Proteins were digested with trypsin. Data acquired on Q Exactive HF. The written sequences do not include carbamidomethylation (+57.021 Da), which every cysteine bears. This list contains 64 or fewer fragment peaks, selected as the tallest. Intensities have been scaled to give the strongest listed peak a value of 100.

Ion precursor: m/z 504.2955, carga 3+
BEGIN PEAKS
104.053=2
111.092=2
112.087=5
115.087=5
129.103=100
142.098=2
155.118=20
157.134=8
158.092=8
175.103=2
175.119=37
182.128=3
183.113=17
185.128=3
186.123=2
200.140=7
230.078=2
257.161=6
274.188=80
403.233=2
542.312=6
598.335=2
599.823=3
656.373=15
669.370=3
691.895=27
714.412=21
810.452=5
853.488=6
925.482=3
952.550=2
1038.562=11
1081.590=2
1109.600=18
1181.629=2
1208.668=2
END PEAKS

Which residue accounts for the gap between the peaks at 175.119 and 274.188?
Observed difference: 99.069. Matching residue: valine (V). Residue mass: 99.068.

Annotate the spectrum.
imm R-NH3 = 112.087; internal AL-CO = 157.134; y1-NH3 = 158.092; y1 = 175.119; b2-H2O = 182.128; b2-NH3 = 183.113; internal AL = 185.128; b2 = 200.140; internal DN = 230.078; y2-NH3 = 257.161; y2 = 274.188; y3 = 403.233; y9++ = 542.312; y10++ = 599.823; y11++ = 656.373; y12++ = 691.895; y6 = 714.412; y7-NH3 = 853.488; y8-NH3 = 952.550; y10-NH3 = 1181.629

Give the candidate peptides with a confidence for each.
1. KALDNVRPTLEVR (99%)

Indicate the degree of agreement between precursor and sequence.
The mass error is +1.3 ppm, as the calculated m/z is 504.2949.

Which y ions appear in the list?
y1, y2, y3, y6, y9, y10, y11 and y12.